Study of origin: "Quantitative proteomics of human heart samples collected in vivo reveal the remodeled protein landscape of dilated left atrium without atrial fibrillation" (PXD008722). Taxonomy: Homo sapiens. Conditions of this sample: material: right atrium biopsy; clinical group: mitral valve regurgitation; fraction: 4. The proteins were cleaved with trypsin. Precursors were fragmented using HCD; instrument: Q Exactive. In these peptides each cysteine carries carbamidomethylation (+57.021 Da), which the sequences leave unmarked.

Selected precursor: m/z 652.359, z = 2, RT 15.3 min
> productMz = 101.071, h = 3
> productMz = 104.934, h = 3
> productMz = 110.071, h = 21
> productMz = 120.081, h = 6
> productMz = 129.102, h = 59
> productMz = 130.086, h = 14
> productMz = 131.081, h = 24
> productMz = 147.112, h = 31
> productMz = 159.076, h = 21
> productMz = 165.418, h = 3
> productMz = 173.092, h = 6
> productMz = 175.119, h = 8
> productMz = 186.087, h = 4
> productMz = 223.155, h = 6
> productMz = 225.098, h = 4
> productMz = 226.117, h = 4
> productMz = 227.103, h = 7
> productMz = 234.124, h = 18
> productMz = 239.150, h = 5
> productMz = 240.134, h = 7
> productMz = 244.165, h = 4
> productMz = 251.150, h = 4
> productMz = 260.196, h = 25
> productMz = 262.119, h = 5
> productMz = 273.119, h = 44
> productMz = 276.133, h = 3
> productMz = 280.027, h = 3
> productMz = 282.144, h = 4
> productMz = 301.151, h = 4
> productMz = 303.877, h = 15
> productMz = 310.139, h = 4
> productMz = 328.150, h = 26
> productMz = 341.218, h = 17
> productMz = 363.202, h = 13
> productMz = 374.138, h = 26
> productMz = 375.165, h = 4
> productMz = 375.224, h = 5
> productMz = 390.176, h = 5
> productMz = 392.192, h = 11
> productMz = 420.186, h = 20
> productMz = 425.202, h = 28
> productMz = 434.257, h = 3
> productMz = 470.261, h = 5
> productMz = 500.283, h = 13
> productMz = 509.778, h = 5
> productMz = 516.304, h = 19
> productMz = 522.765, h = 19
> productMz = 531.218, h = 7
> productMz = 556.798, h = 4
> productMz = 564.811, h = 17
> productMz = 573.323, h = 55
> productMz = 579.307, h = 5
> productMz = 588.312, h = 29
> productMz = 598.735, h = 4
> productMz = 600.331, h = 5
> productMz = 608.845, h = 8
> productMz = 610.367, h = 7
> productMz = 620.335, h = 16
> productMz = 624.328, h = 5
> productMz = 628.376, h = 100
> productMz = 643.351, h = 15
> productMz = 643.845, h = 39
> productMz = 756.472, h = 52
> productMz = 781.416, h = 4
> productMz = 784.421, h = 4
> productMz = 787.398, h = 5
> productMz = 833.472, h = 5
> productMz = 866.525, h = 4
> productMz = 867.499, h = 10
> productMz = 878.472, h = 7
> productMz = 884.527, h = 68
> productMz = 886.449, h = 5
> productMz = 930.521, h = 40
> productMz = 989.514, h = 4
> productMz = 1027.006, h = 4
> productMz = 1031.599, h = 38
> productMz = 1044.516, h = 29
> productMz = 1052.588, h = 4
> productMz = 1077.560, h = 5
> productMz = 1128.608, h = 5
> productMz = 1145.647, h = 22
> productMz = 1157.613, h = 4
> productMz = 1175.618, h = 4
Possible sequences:
  SANFQKPRN[Deamidated]IK: almost certain
PTMs: deamidation on N9 | Molecular formula: C57H94N18O17 | Monoisotopic mass: 1302.7044 Da | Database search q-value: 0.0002 | Protein: Myosin-7 (MYH7, P12883) | Species: Homo sapiens | Neutral mass: 1302.703 Da | Order not fixed by the main ion series: P7-R8
Assignments: 628.376 y5, 884.527 y7, 129.102 y1-H2O, 573.323 y9 2+, 756.472 y6, 273.119 b3, 643.845 precursor-NH3 2+, 1031.599 y8, 147.112 y1, 1044.516 b9, 260.196 y2, 131.081 a2, 1145.647 y9, 159.076 b2, 420.186 b4, 522.765 b9 2+, 516.304 y8 2+, 234.124 internal-NF-CO, 564.811 y9-NH3 2+, 643.351 precursor-H2O 2+, 130.086 y1-NH3, 392.192 a4, 867.499 y7-NH3, 608.845 y10 2+, 531.218 b5-NH3, 120.081 F immonium, 262.119 internal-NF, 579.307 b10 2+, 600.331 y10-NH3 2+, 1128.608 y9-NH3, 375.224 y3, 390.176 internal-NFQ, 186.087 internal-AN, 1157.613 b10, 276.133 internal-FQ, 434.257 y7-NH3 2+, 101.071 Q immonium